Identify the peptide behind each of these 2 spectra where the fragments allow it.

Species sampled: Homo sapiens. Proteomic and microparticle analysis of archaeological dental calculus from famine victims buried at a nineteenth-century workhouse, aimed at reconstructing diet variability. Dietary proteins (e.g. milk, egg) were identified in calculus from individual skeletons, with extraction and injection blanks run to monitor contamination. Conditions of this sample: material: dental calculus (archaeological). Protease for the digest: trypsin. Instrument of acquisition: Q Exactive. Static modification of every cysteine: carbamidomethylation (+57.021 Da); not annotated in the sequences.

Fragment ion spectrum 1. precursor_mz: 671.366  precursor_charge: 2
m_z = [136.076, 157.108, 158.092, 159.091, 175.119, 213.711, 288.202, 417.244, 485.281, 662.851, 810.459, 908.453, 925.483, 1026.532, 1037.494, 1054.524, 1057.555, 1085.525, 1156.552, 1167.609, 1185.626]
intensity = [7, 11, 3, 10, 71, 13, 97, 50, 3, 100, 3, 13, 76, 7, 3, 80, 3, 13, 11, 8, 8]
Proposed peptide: RQNQIAVDEIR - 99%
Modified residues: none | Chemical formula: C55H96N20O19 | Monoisotopic mass: 1340.7161 Da | Bond coverage: 6 of 10 | Source protein: Myeloperoxidase (MPO, P05164) | Species: Homo sapiens | Cleavage: one end was not made by the enzyme | Stretches of unproven order: N3-V7
Interpreted peaks: 662.851 precursor-NH3++ | 288.202 y2+ | 1054.524 b9+ | 925.483 b8+ | 175.119 y1+ | 417.244 y3+ | 908.453 b8-NH3+ | 157.108 y1-H2O+ | 1185.626 y10+ | 1167.609 b10+ | 1026.532 a9+ | 158.092 y1-NH3+ | 1037.494 b9-NH3+ | 1057.555 y9+ | 810.459 b7+

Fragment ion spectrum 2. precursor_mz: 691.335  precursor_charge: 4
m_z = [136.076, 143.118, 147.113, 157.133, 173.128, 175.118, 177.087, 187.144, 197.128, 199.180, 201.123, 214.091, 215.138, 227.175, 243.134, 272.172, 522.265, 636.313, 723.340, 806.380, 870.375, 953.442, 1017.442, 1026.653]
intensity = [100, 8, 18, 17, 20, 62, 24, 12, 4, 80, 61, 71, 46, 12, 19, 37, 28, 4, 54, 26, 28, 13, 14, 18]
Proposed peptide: IICDNTGITTVSKN(deam)NIFM(ox)SNSYPR - 30% or IICDN(deam)TGITTVSKNNIFM(ox)SNSYPR - 25% or IICDNTGITTVSKNN(deam)IFM(ox)SNSYPR - 25% or IICDNTGITTVSKNNIFM(ox)SNSYPR with an M+1 precursor - 5%
The extra dalton could be deamidation or an isotope peak.
Source protein: Myeloperoxidase (MPO, P05164) | Species: Homo sapiens
Interpreted peaks (first sequence): 136.076 Imm-Y | 199.180 a2+ | 175.118 y1+ | 201.123 internal TV | 723.340 y6+ | 215.138 internal IT | 272.172 y2+ | 522.265 y4+ | 870.375 y7+ | 806.380 y7-CH4SO+ | 173.128 internal TV-CO | 1017.442 y8+ | 953.442 y8-CH4SO+ | 187.144 internal IT-CO | 227.175 b2+ | 197.128 internal IT-H2O | 636.313 y5+